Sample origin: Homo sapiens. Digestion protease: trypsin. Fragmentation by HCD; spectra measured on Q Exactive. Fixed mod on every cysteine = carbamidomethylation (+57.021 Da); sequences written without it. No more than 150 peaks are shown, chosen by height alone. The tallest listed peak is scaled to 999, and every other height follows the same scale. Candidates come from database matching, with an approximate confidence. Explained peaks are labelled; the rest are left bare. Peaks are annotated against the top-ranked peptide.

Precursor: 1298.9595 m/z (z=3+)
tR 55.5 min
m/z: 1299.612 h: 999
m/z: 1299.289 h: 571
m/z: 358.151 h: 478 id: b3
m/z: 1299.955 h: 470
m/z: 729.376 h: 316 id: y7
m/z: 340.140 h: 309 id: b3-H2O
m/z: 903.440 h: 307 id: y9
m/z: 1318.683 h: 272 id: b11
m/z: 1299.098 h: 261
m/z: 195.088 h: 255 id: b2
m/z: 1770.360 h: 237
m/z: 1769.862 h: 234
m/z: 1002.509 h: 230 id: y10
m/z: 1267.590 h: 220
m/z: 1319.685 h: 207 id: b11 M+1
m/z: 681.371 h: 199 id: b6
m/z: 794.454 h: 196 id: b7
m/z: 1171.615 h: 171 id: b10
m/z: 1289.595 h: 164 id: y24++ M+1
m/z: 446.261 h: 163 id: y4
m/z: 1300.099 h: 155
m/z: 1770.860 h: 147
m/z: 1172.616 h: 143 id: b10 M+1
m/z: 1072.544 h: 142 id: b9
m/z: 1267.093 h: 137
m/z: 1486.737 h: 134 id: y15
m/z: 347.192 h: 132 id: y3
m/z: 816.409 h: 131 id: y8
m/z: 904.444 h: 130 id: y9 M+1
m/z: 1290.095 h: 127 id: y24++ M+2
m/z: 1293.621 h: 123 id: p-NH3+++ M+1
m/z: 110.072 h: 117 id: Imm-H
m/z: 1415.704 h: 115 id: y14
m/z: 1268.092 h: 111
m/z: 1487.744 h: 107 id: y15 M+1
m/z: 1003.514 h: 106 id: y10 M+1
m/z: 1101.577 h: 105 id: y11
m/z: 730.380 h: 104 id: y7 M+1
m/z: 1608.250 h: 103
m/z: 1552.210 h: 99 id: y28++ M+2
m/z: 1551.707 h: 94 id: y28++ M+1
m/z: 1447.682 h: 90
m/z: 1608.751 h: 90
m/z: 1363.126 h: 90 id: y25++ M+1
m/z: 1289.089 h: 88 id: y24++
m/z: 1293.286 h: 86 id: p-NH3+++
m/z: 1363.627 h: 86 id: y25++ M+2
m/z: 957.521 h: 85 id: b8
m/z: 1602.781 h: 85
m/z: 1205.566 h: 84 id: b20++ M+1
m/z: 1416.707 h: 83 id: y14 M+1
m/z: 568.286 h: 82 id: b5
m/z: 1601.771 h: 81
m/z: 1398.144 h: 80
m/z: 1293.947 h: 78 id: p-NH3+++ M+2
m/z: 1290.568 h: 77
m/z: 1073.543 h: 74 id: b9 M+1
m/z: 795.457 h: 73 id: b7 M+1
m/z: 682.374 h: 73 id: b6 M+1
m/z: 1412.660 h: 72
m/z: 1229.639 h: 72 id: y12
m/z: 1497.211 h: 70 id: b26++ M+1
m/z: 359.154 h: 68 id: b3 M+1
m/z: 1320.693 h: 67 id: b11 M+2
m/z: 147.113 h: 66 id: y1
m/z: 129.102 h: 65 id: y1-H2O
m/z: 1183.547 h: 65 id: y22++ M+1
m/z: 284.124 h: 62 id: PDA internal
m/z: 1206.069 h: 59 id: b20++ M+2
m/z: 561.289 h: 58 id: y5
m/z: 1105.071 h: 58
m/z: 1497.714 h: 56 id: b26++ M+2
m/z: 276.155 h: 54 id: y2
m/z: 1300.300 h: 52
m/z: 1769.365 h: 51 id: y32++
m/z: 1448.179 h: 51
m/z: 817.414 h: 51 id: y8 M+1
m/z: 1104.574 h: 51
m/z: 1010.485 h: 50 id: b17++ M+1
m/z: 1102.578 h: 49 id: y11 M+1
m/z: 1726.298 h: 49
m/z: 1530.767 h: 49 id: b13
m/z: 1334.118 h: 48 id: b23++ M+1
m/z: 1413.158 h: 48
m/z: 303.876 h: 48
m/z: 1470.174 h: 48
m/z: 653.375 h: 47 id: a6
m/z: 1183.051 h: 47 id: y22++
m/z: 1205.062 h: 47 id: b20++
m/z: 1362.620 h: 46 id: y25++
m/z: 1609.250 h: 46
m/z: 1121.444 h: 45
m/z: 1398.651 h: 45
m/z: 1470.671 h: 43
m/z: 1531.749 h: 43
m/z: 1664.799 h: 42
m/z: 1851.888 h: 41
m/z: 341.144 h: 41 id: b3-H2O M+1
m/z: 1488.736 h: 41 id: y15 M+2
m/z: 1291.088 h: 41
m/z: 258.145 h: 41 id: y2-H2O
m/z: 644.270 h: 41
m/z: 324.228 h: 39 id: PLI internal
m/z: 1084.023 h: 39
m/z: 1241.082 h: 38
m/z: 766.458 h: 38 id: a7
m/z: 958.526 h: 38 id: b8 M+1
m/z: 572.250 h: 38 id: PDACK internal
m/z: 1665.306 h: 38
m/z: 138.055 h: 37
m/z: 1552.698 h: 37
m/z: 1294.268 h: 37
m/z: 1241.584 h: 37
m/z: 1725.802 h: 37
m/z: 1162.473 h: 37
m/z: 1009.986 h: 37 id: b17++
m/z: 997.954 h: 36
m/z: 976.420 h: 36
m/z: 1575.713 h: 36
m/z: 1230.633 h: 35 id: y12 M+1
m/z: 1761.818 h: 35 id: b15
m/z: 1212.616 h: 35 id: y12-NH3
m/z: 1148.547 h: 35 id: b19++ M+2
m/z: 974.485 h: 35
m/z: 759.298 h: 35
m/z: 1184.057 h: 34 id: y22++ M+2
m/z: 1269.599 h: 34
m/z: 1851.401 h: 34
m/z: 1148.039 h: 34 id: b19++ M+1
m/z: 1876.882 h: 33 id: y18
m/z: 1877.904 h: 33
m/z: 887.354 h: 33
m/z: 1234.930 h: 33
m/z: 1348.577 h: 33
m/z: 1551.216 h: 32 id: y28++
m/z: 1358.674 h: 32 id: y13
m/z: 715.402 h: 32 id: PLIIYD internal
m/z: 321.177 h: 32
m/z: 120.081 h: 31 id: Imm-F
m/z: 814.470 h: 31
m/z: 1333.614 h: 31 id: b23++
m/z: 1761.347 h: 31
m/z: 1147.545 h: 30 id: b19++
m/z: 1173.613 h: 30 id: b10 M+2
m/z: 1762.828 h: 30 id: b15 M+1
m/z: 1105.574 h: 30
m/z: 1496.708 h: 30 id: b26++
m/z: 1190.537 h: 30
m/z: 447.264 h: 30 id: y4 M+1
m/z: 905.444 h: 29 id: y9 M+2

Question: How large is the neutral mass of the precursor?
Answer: It comes to 3893.857 Da, via (m/z − 1.00728) × 3.

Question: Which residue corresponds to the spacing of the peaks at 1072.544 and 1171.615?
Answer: Gap: 99.071 | Match: valine (V) | Residue mass: 99.068

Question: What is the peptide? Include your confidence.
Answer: HGYPLIIYDVFPDACKEFQDAGEQVVSSPADVAEK [0.99]

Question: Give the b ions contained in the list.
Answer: b2, b3, b5, b6, b7, b8, b9, b10, b11, b13, b15, b17, b19, b20, b23 and b26.

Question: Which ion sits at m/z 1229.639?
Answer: The peak at m/z 1229.639 is y12: the last 12 residues (QVVSSPADVAEK), charge 1+.

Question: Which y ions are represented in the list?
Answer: y1, y2, y3, y4, y5, y7, y8, y9, y10, y11, y12, y13, y14, y15, y18, y22, y24, y25, y28 and y32.

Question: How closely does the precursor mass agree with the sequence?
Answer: Compared with the calculated m/z (1298.9559), the error amounts to +2.8 ppm.